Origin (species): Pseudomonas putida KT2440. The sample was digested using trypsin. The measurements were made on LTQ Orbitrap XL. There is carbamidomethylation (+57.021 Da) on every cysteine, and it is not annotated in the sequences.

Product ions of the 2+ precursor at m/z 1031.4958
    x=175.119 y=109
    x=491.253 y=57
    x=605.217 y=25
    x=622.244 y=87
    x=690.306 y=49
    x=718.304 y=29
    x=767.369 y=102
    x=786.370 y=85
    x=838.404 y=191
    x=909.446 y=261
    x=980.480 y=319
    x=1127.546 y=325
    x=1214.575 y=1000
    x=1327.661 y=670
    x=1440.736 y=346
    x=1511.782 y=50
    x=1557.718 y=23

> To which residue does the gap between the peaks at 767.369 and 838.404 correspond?
The difference is 71.035, which corresponds to alanine (A), residue mass 71.037.

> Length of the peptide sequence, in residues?
20 residues long.

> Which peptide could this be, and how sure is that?
AYSDNALLSFAAAFEATGSR
Confidence: 0.99
Other contenders: none close

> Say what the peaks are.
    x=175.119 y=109 y1
    x=491.253 y=57 y5
    x=605.217 y=25 b6-NH3
    x=622.244 y=87 b6
    x=690.306 y=49 ?
    x=718.304 y=29 b7-NH3
    x=767.369 y=102 y7
    x=786.370 y=85 ?
    x=838.404 y=191 y8
    x=909.446 y=261 y9
    x=980.480 y=319 y10
    x=1127.546 y=325 y11
    x=1214.575 y=1000 y12
    x=1327.661 y=670 y13
    x=1440.736 y=346 y14
    x=1511.782 y=50 y15
    x=1557.718 y=23 ?

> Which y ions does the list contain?
y1, y5, y7, y8, y9, y10, y11, y12, y13, y14 and y15.